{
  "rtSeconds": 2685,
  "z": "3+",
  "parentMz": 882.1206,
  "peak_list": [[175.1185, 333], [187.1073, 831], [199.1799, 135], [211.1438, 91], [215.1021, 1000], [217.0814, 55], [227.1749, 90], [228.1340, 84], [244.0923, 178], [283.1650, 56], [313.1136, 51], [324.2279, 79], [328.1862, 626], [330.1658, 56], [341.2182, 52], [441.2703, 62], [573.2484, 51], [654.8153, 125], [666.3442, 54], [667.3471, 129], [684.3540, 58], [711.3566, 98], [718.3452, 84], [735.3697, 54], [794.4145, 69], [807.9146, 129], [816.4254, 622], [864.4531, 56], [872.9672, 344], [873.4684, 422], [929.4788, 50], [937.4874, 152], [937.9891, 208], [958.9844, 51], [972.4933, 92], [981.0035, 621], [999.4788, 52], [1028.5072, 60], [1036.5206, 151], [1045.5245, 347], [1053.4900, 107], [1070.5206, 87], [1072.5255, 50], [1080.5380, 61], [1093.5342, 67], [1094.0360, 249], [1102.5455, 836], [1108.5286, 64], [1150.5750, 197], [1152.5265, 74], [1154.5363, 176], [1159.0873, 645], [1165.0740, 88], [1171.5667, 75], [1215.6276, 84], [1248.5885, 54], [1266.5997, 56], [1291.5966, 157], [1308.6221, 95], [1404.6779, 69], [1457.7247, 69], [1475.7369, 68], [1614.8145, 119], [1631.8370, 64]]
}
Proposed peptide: DVILNESELPILHTAYTPC(+57.02)FRR, 0.99
Molecular formula: C118H186N32O35S; Error: -3.0 ppm; Cleavages seen: 15 of 21; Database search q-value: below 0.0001; Source protein: Serine--tRNA ligase (Fjoh_0847, A5FLP7); Position in protein: 244-265; Species: Flavobacterium johnsoniae
Identified fragments: b2 215.1021 | y18++ 1102.5455 | a2 187.1073 | y19++ 1159.0873 | b3 328.1862 | y13++ 816.4254 | y16++ 981.0035 | y14++ 13C 873.4684 | y17++ 1045.5245 | y14++ 872.9672 | y1 175.1185 | y18-NH3++ 1094.0360 | y15++ 13C 937.9891 | y19-NH3++ 1150.5750 | int NE 244.0923 | y9-NH3 1154.5363 | y10-NH3 1291.5966 | y15++ 937.4874 | y17-H2O++ 1036.5206 | int IL-CO 199.1799 | y13-NH3++ 807.9146 | y10++ 654.8153 | y13-NH3 1614.8145 | y8-NH3 1053.4900 | y11++ 711.3566 | y10 1308.6221 | y16-NH3++ 972.4933 | int LP 211.1438 | int IL 227.1749 | y8 1070.5206 | int LN 228.1340 | y5-NH3 718.3452 | y20++ 1215.6276 | int LPI 324.2279 | y9 1171.5667 | y11-NH3 1404.6779 | b10-NH3 1093.5342 | y13 1631.8370 | b4 441.2703 | b6 684.3540 | int SEL 330.1658 | y14-NH3++ 864.4531 | int ES 217.0814 | y5 735.3697 | b6-H2O 666.3442 | int ILN 341.2182 | y7 999.4788

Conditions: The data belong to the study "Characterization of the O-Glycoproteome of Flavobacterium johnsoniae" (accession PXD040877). Origin (species): Flavobacterium johnsoniae UW101. Conditions of this sample: strain: UW101; extract: SDS-PAGE gel bands, trypsin digest. Protease for the digest: trypsin. The instrument in this experiment was Orbitrap Fusion Lumos.